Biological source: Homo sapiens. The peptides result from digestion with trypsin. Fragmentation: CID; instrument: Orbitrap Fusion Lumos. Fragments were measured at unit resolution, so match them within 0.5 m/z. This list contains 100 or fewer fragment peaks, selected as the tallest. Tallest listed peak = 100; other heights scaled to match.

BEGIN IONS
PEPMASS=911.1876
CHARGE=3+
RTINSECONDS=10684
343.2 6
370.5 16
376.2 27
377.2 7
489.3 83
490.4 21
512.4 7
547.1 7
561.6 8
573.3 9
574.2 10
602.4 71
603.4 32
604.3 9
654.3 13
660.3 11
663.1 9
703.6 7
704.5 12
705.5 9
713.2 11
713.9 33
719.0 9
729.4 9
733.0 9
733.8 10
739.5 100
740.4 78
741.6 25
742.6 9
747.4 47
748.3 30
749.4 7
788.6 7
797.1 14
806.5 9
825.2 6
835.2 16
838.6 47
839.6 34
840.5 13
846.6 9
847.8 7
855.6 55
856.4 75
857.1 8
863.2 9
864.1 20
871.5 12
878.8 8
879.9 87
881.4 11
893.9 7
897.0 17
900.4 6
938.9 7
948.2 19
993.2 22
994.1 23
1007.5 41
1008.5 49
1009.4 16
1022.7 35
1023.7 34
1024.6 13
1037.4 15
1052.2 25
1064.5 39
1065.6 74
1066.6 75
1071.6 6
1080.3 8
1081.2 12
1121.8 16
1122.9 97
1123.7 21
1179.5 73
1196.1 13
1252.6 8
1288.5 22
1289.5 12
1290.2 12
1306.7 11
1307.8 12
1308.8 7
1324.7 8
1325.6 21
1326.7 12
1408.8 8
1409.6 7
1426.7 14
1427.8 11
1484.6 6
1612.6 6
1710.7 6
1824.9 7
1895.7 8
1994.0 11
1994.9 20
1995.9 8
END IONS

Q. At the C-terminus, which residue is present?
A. K (lysine).

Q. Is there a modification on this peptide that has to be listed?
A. Yes, the peptide is modified: a TMT 6/10/11-plex tag on the N-terminus and a TMT 6/10/11-plex tag on K21.

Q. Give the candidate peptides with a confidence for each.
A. [TMT6plex]-LTESSPYGPYTGQVLAVHILK[TMT6plex]
P(correct): 99%

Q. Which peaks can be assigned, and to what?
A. b1 at 343.2 | y4^2 at 370.5 | y1 at 376.2 | y1 13C at 377.2 | y2 at 489.3 | y2 13C at 490.4 | y8^2 at 561.6 | b3 at 573.3 | y3 at 602.4 | y3 13C at 603.4 | b4 at 660.3 | b10^2 at 663.1 | y11^2 or b11-H2O^2 at 704.5 | b5-H2O at 729.4 | b12-H2O^2 at 733.0 | y4 at 739.5 | b5 at 747.4 | y20^3 or b13-H2O^2 at 797.1 | y5 at 838.6 | b14-H2O^2 at 846.6 | b14^2 at 855.6 | y14^2 at 863.2 | y16^2 at 993.2 | b7 at 1007.5 | y7 at 1022.7 | b8 at 1064.5 | b18^2 at 1065.6 | y18^2 at 1080.3 | y8 at 1121.8 | y10 or b10-H2O at 1306.7 | b10 at 1324.7

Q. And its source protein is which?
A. Nuclear exosome regulator NRDE2 (NRDE2, Q9H7Z3), residues 853 to 873.

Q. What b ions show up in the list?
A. b1, b3, b4, b5, b7, b8, b10, b14 and b18.